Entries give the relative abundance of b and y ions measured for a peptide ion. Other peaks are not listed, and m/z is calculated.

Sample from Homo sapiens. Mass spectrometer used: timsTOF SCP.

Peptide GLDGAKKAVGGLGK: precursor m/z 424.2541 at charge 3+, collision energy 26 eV
343.161 (798) = b4,
374.240 (923) = y4,
493.311 (673) = y11²⁺,
530.330 (558) = y6,
550.825 (894) = y12²⁺,
601.367 (673) = y7,
670.388 (577) = b7,
729.462 (1000) = y8

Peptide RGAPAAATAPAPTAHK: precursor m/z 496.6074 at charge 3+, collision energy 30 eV
284.172 (460) = y2,
361.203 (109) = y7²⁺,
453.257 (412) = b5,
524.294 (292) = b6,
553.309 (354) = y5,
595.331 (489) = b7,
624.346 (245) = y6,
696.379 (248) = b8,
721.399 (1000) = y7,
767.416 (164) = b9,
792.436 (219) = y8

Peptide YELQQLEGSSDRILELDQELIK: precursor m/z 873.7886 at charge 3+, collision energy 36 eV
293.113 (809) = b2,
406.197 (582) = b3,
534.256 (440) = b4,
662.314 (135) = b5,
703.831 (1000) = b12²⁺,
745.409 (596) = y6,
760.373 (780) = b13²⁺,
775.398 (681) = b6,
786.436 (858) = y13²⁺,
816.915 (518) = b14²⁺,
858.462 (702) = y15²⁺,
904.441 (518) = b7,
922.984 (688) = y16²⁺,
987.536 (376) = y8,
1043.555 (603) = y18²⁺,
1100.620 (468) = y9,
1107.584 (177) = y19²⁺,
1164.126 (170) = y20²⁺

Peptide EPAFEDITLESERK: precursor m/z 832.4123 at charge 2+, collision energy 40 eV
298.140 (873) = b3,
432.257 (647) = y3,
519.289 (765) = y4,
574.251 (706) = b5,
648.331 (676) = y5,
689.278 (1000) = b6,
761.415 (804) = y6,
862.463 (431) = y7

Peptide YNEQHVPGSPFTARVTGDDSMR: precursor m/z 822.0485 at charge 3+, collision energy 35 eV
393.191 (441) = y3,
535.215 (446) = b4,
672.274 (613) = b5,
680.267 (515) = y6,
771.342 (436) = b6,
781.315 (495) = y7,
847.402 (1000) = y16²⁺,
868.395 (323) = b7,
896.936 (480) = y17²⁺,
965.465 (882) = y18²⁺,
978.964 (485) = b18²⁺,
1036.477 (333) = b19²⁺,
1107.521 (118) = y10

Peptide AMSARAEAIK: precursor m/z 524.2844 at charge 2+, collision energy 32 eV
203.085 (48) = b2,
260.197 (125) = y2,
290.117 (64) = b3,
331.234 (228) = y3,
460.277 (51) = y4,
517.255 (115) = b5,
531.314 (164) = y5,
588.292 (125) = b6,
687.415 (95) = y6,
717.335 (380) = b7,
758.452 (135) = y7,
788.372 (1000) = b8,
845.484 (514) = y8,
901.456 (657) = b9,
976.524 (38) = y9